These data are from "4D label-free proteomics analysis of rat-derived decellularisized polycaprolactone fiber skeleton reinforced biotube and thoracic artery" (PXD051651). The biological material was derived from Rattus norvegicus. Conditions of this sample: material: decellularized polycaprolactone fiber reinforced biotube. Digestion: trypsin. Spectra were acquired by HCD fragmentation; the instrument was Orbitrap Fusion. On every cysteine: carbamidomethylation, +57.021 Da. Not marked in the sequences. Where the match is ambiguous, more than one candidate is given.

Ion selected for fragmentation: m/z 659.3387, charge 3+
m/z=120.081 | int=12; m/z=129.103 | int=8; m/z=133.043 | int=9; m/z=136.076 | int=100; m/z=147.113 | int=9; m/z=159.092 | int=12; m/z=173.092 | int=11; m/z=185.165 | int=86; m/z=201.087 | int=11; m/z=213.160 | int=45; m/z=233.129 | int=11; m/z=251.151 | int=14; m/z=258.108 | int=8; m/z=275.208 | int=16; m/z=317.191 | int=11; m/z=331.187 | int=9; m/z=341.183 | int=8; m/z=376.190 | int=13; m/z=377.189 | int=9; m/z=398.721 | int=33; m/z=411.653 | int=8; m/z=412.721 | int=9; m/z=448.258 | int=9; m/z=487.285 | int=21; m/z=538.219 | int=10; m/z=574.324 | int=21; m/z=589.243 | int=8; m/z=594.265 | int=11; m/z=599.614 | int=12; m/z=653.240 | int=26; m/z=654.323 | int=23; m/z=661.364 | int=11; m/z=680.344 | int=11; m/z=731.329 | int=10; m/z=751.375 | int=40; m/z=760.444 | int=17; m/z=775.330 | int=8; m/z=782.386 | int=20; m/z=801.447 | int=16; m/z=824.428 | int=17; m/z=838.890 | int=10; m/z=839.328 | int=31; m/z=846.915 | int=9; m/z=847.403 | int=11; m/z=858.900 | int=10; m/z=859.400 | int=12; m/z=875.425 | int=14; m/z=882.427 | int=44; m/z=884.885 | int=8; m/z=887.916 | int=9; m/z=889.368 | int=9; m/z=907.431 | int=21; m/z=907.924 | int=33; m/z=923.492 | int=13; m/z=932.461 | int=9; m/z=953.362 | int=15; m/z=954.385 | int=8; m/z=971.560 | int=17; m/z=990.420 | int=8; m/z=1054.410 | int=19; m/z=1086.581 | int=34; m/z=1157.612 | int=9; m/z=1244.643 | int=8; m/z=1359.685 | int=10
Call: LVAEGFDSAN(deam)GINISPDKK
Probability: 99%
Chemical formula: C86H138N22O31 | Theoretical neutral mass: 1974.9898 Da | Backbone bonds with an ion: 13 of 18 | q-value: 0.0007 | Protein: Serum paraoxonase/arylesterase 2 (Pon2, Q6AXM8)
Marked peaks: a2 = 185.165, b2 = 213.160, y17++ = 882.427, y10 = 1086.581, y5 = 574.324, y4 = 487.285, y15++ = 782.386, y9 = 971.560, y2 = 275.208, y7 = 801.447, imm(F) = 120.081, y13++ = 680.344, y13 = 1359.685, y1 = 147.113, y11 = 1157.612, y16++ = 846.915, y12 = 1244.643, int. PDK = 341.183, y1-H2O = 129.103, int. AEG = 258.108